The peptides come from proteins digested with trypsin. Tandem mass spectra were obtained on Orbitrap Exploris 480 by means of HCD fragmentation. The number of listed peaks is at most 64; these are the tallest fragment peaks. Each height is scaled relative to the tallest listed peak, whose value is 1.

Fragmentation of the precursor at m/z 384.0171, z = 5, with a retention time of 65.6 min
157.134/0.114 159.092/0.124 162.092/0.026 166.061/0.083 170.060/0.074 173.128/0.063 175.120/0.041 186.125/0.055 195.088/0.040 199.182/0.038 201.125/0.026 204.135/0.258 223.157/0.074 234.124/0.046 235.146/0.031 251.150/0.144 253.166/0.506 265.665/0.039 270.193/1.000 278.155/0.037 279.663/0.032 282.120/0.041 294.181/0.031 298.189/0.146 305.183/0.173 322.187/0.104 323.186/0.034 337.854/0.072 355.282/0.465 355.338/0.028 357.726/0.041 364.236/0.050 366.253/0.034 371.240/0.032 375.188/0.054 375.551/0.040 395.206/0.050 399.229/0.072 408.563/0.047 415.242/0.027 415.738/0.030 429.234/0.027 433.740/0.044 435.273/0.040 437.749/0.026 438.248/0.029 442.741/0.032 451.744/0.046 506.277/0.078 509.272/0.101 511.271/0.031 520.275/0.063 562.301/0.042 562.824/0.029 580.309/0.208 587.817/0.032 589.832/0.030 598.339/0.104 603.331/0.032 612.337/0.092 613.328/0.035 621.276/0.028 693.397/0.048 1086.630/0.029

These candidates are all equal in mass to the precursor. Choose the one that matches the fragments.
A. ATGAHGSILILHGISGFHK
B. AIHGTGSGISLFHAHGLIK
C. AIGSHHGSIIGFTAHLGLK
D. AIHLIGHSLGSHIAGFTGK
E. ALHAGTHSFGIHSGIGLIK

It's D: AIHLIGHSLGSHIAGFTGK.

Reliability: 99%
What each peak is:
a2	157.134
y2-H2O	186.125
y2	204.135
internal GHS	282.120
y3	305.183
b3	322.187
internal IHL	364.236
internal IGHS	395.206
b12+++	408.563
b8++	415.242
y8++	415.738
b4	435.273
y5	509.272
y6-H2O	562.301
y6	580.309
y12++	587.817
b12-H2O++	603.331
b12++	612.337
y7	693.397